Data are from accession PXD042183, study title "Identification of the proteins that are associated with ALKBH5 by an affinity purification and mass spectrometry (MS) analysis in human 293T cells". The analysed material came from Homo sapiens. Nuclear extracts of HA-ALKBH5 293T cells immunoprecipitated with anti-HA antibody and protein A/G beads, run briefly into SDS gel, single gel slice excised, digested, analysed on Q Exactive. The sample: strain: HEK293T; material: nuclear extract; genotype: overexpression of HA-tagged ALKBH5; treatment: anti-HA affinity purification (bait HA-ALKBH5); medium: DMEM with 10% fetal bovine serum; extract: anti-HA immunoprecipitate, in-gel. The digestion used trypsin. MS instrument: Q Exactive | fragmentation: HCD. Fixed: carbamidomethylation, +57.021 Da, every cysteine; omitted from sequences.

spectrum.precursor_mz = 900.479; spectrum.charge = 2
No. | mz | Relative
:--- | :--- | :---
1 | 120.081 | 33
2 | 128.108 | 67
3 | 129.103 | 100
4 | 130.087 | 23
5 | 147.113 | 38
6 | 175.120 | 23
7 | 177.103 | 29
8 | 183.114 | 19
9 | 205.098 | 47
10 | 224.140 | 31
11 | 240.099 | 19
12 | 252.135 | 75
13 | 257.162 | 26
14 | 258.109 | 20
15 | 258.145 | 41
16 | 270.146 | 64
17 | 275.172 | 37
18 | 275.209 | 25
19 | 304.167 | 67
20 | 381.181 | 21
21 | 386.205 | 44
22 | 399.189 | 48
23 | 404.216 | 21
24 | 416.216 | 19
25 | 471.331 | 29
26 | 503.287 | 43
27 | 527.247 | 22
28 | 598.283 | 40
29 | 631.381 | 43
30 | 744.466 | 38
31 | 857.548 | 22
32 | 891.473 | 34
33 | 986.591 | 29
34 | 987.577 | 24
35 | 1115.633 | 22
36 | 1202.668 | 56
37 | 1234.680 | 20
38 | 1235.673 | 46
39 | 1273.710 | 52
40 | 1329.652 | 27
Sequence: (+42.01)-LNEQASEEILKVEQK (highly likely)
Mods: acetylation on the N-terminus
Formula: C77H130N20O29
Intensity explained: 70%
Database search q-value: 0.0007
Protein: Protein SET (SET, Q01105)
Location: 58-72
Residues the ladder does not order: L1-N2
Peaks accounted for: y1-H2O 129.103, b2-H2O 252.135, a1 128.108, b2 270.146, y10 1202.668, y11 1273.710, b3 399.189, y3-H2O 386.205, y4 503.287, y5 631.381, y2-NH3 258.145, b5 598.283, y6 744.466, y1 147.113, y2 275.172, parent-H2O 2+ 891.473, y8 986.591, y2-H2O 257.162, y1-NH3 130.087, y9 1115.633, b4 527.247, y7 857.548, y3 404.216, b3-H2O 381.181, EQ internal 258.109, EQ-H2O internal 240.099